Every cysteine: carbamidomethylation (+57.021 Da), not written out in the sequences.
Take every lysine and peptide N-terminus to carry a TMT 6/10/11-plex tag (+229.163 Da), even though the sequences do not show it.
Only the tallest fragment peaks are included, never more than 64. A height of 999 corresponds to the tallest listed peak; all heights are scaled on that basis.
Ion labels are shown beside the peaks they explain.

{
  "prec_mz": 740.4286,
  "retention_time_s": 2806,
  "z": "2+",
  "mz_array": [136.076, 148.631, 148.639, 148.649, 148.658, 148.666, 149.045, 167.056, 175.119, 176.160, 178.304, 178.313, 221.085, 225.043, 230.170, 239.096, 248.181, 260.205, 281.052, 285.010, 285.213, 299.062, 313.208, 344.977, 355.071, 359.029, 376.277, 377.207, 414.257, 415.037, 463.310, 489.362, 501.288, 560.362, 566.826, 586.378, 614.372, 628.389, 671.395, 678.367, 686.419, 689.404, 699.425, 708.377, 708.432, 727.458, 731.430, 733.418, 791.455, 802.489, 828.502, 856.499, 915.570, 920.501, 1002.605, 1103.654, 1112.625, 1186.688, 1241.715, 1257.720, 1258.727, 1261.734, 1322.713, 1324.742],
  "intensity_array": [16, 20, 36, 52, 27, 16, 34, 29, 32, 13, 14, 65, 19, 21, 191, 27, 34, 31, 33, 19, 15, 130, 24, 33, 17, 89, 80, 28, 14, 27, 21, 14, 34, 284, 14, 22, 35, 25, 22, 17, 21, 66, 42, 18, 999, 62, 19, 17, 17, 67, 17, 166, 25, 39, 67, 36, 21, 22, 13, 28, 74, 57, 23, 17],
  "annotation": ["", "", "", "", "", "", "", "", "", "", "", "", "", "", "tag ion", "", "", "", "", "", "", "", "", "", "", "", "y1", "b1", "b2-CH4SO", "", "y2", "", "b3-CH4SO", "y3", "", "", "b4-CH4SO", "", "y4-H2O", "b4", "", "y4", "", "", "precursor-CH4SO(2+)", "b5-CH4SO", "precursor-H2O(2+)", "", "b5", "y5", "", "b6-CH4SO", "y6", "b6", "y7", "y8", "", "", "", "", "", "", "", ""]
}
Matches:
* M[Oxidation]TSILEPSK (prob. 99%)
Explained intensity: 63% | Backbone bonds with an ion: 8 of 8 | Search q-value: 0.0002 | Neutral mass: 1478.843 Da | Residues whose order the peaks leave open: none

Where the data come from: The sample analysed here came from Arabidopsis thaliana. Conditions of this sample: strain: Col-4; material: seedlings; genotype: wild type; medium: half-strength Murashige and Skoog, 1% sucrose, agar; fraction: 5. Digestion of the proteins employed trypsin. Recorded with HCD fragmentation (instrument: Orbitrap Fusion Lumos).